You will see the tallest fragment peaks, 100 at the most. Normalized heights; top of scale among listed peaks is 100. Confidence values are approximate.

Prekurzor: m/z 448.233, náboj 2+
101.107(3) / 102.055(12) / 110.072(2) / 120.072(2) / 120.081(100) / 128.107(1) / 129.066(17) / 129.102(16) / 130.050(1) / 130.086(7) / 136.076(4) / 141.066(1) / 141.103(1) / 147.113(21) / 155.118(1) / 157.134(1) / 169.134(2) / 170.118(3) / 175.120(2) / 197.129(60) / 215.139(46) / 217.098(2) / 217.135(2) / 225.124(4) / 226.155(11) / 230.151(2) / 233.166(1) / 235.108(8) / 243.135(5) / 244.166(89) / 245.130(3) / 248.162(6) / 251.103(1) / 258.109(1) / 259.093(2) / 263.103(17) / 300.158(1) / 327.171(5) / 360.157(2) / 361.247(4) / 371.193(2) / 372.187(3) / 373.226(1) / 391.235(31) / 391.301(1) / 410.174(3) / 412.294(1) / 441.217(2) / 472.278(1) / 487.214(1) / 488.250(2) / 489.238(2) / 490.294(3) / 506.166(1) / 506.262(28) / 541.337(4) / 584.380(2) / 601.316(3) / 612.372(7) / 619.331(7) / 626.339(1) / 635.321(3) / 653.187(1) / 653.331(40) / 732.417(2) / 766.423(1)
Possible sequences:
  EIFDFPK (99%)
Formula: C44H62N8O12
Intensity explained: 74%
Backbone bonds with an ion: 5 of 6
Protein match: phosphoglucomutase (alpha-D-glucose-1,6-bisphosphate-dependent) (A0A8R2ANZ7)
Position in protein: 197-203
Protein's organism: Bombyx mori
Neutral mass: 894.451 Da
Residues whose order the peaks leave open: E1-I2
Marked peaks: 120.08 imm(F) | 244.17 y2 | 215.14 a2 | 653.33 y5 | 391.24 y3 | 506.26 y4 | 147.11 y1 | 263.10 int FD | 129.10 y1-H2O | 102.06 a1 | 226.16 y2-H2O | 235.11 int FD-CO | 130.09 y1-NH3 | 327.17 y5 2+ | 243.14 b2 | 225.12 b2-H2O | 245.13 int FP | 635.32 y5-H2O | 410.17 int FDF | 101.11 imm(K) | 217.14 int FP-CO | 488.25 y4-H2O | 489.24 y4-NH3 | 360.16 int DFP | 373.23 y3-H2O
Probable second peptide in the scan: KLLGEALEELTK/3 at m/z 448.60, with 248.16 y2 | 361.25 y3 | 412.29 b4 | 541.34 b5 | 612.37 b6 | 619.33 y5 | 732.42 y6

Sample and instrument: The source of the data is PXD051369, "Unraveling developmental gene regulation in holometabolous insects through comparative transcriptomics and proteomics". The specimen is from Bombyx mori. Proteolytic enzyme: trypsin. The spectra come from Orbitrap Exploris 480, and fragmentation was by HCD.